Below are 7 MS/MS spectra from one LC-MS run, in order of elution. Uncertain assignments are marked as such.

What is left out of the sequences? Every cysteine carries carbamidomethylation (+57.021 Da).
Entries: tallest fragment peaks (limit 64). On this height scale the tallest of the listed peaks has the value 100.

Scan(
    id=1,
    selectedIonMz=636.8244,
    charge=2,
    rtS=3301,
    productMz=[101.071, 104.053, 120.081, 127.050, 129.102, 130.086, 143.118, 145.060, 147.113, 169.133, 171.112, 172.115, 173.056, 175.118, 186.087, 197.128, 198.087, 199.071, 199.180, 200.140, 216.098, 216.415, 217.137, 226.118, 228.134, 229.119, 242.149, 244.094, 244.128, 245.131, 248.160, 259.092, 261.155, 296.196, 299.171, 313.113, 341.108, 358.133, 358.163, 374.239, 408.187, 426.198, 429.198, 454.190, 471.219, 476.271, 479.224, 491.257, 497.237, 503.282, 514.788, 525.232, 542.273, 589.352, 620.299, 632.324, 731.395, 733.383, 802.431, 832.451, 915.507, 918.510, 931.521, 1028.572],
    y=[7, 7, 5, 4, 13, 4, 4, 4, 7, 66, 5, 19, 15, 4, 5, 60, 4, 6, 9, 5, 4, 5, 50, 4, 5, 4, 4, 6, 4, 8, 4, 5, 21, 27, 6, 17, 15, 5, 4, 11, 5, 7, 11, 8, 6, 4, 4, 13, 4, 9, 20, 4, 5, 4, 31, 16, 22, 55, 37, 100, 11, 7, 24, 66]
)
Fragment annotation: 129.102 y1-H2O | 130.086 y1-NH3 | 145.060 a2 | 147.113 y1 | 173.056 b2 | 216.098 a3 | 244.094 b3 | 244.128 y2-NH3 | 261.155 y2 | 299.171 ANL internal | 341.108 b4-NH3 | 358.133 b4 | 358.163 VEE internal | 374.239 y3 | 429.198 AVEE internal | 454.190 b5-NH3 | 471.219 b5 | 503.282 y4 | 525.232 b6-NH3 | 632.324 y5 | 731.395 y6 | 802.431 y7 | 915.507 y8
Ranked matches:
  N[Deamidated]GANLAVEEINK (confident)

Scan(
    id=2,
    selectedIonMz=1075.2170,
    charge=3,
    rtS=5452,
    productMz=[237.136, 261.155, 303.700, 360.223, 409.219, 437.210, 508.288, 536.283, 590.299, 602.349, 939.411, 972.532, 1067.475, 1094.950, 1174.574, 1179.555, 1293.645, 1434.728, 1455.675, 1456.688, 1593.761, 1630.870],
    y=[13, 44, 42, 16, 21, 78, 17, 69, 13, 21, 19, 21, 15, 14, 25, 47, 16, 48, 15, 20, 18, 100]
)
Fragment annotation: 237.136 HV internal | 261.155 y2 | 360.223 y3 | 409.219 a4 | 437.210 b4 | 508.288 a5 | 536.283 b5 | 602.349 y5 | 972.532 y9 | 1174.574 y11 | 1179.555 b11 | 1434.728 y13 | 1630.870 y15
Ranked matches:
  GEIHVETGDQIIYHPVFISDSPSVLEVNK isolated at M+1 (likely)
  GEIHVETGDQ[Deamidated]IIYHPVFISDSPSVLEVNK (unlikely)
The 1 Da shift has two readings: isotope or deamidation.

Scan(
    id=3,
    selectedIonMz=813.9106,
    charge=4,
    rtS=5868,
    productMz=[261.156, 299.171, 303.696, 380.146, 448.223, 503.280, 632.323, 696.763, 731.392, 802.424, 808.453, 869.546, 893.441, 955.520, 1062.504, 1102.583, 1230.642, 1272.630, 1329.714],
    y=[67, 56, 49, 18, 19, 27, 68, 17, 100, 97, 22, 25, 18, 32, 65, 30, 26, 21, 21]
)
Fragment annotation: 261.156 y2 | 299.171 ANL internal | 448.223 b4 | 503.280 y4 | 632.323 y5 | 731.392 y6 | 802.424 y7 | 893.441 y17++ | 1062.504 b10 | 1272.630 y12
Ranked matches:
  IGYNLELSGDVAAYGQAEKN[Deamidated]GANLAVEEINK isolated at M+1 (likely)
  IGYNLELSGDVAAYGQAEKNGAN[Deamidated]LAVEEINK isolated at M+1 (unlikely)

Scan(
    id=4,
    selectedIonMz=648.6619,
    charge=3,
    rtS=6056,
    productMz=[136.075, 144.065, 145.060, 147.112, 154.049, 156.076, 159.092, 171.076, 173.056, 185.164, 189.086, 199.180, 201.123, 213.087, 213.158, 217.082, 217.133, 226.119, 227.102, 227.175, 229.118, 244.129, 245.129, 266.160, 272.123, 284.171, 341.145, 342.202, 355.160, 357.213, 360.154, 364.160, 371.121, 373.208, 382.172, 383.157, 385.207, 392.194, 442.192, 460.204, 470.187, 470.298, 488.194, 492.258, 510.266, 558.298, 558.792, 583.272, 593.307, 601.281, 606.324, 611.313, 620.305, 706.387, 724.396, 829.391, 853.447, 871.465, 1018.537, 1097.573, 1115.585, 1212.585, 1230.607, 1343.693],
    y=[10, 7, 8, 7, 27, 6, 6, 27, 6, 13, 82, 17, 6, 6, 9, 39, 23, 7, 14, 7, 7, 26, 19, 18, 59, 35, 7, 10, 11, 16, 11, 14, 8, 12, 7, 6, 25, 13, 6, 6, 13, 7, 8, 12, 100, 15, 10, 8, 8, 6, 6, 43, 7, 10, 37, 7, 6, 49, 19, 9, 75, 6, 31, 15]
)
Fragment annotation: 145.060 N[Deamidated]G-CO internal | 147.112 y1 | 173.056 N[Deamidated]G internal | 185.164 VI-CO internal | 189.086 a2 | 199.180 II-CO internal | 201.123 ID-CO internal | 213.087 DP internal | 213.158 VI internal | 217.082 b2 | 217.133 PF-CO internal | 227.102 PE internal | 227.175 II internal | 229.118 ID internal | 245.129 PF internal | 266.160 y2-H2O | 272.123 N[Deamidated]GV internal | 284.171 y2 | 342.202 IID internal | 360.154 DPF internal | 364.160 PEH internal | 371.121 b4-H2O | 385.207 N[Deamidated]GVI internal | 392.194 PFF internal | 460.204 a5 | 470.187 b5-H2O | 488.194 b5 | 492.258 y4-H2O | 510.266 y4 | 558.298 y9++ | 583.272 b6-H2O | 593.307 y5-H2O | 601.281 b6 | 606.324 PFFLT internal | 611.313 y5 | 706.387 y6-H2O | 724.396 y6 | 829.391 b8 | 853.447 y7-H2O | 871.465 y7 | 1018.537 y8 | 1097.573 y9-H2O | 1115.585 y9 | 1230.607 y10 | 1343.693 y11
Ranked matches:
  SEN[Deamidated]GVIIDPFFLTPEHK (probable)
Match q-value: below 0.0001

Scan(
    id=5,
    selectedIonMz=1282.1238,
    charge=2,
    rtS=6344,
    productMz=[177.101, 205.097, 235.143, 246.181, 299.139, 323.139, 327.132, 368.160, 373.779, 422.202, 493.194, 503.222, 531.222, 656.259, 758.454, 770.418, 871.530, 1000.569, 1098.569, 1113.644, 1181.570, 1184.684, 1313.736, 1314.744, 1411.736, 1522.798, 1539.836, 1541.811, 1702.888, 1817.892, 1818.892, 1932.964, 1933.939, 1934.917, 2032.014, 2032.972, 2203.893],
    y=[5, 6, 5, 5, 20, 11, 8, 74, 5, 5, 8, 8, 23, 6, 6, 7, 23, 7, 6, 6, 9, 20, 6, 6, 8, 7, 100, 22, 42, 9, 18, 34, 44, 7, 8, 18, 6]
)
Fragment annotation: 177.101 a2 | 205.097 b2 | 246.181 y2 | 299.139 YY-CO internal | 327.132 YY internal | 368.160 b3 | 493.194 YVDD internal | 531.222 b4 | 758.454 y6 | 770.418 y13++ | 871.530 y7 | 1000.569 y8 | 1113.644 y9 | 1184.684 y10 | 1313.736 y11 | 1314.744 y11 isotope | 1522.798 y13-NH3 | 1539.836 y13 | 1702.888 y14 | 1817.892 y15 | 1818.892 y15 isotope | 1932.964 y16 | 2032.014 y17
Ranked matches:
  GFYYVDDYPEEALELRQDLVK isolated at M+1 (confident)
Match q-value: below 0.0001

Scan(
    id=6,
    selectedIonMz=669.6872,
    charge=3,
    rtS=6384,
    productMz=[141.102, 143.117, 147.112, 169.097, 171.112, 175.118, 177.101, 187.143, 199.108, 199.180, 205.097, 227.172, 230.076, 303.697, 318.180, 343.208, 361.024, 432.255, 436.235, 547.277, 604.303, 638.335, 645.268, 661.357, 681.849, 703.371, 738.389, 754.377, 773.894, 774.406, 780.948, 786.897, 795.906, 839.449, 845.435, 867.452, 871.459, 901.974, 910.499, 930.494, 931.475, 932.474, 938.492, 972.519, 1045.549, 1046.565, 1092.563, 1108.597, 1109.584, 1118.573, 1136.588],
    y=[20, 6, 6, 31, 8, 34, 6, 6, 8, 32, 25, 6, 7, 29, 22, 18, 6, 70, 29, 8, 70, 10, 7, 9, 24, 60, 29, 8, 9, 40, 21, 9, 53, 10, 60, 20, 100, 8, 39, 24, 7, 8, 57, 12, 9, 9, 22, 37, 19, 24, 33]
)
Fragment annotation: nothing assigned
Ranked matches: no peptide assigned

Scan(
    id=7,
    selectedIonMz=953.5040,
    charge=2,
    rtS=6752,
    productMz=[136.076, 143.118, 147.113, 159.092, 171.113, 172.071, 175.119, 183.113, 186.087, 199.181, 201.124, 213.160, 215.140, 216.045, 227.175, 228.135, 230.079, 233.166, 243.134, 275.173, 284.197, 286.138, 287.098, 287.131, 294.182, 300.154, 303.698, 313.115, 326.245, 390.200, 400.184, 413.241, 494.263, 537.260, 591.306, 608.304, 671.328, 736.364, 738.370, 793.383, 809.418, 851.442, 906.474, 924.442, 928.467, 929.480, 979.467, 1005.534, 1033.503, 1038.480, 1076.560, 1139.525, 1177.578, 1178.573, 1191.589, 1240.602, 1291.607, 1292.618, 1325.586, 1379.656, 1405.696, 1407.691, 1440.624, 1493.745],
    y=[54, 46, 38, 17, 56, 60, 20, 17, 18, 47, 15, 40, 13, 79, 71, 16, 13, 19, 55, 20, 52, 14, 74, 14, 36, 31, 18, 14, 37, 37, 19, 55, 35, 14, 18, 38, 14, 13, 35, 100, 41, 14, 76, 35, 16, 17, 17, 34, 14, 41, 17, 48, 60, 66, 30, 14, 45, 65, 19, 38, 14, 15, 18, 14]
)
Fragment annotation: 143.118 a2 | 147.113 y1 | 171.113 b2 | 275.173 y3 | 284.197 b3 | 286.138 DAV internal | 390.200 y4 | 413.241 b4 | 494.263 y10-H2O++ | 537.260 y5 | 608.304 y6 | 736.364 y7 | 738.370 y15-NH3++ | 793.383 y8 | 906.474 y9 | 1005.534 y10 | 1076.560 y11 | 1191.589 y12 | 1379.656 y14
Ranked matches:
  GIIELSTDAVIGQAFDAGK isolated at M+1 (confident)
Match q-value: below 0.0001

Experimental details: Sample from Streptococcus mutans serotype C. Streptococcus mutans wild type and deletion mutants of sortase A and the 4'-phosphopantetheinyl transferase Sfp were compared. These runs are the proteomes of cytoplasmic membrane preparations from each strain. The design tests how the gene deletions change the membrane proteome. Recorded for this sample: material: cytoplasmic membrane; medium: Terleckyj defined medium; genotype: srtA deletion. Proteins were subjected to digestion with trypsin. MS/MS acquired on Q Exactive HF.